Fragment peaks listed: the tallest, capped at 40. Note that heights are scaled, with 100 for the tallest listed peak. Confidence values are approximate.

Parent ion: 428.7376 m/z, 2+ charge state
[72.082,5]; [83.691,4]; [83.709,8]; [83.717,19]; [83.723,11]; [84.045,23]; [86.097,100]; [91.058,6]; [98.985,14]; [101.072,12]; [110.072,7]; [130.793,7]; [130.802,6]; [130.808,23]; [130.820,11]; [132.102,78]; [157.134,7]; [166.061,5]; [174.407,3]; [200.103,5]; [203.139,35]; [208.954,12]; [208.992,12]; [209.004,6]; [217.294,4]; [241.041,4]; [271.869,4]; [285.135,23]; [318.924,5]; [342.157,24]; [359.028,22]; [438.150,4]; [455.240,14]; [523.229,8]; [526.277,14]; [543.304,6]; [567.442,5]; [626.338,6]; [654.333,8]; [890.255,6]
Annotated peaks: 84.045 (immonium Q-NH3); 86.097 (immonium L/I); 101.072 (immonium Q); 110.072 (immonium H); 132.102 (y1); 200.103 (int. AQ); 203.139 (y2); 285.135 (b2); 342.157 (b3); 455.240 (b4); 526.277 (b5); 626.338 (a6); 654.333 (b6)
Best match: FHGIAQAL
Est. probability: 0.99
PTMs: none | Theoretical neutral mass: 855.4603 Da | Precursor mass error: +0.4 ppm | Intensity explained: 60% | Bonds covered: 6 of 7 | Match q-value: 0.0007 | Observed mass: 855.461 Da | Residues whose order the peaks leave open: F1-H2

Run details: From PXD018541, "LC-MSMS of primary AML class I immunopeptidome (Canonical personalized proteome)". The sample comes from Homo sapiens. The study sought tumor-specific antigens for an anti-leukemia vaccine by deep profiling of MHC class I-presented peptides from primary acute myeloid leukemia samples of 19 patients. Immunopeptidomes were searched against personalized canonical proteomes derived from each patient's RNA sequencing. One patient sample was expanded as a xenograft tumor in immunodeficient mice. Recorded for this sample: material: leukemic blasts; clinical group: acute myeloid leukemia; extract: MHC class I peptides. Protease digestion: not performed. Instrument | Q Exactive HF.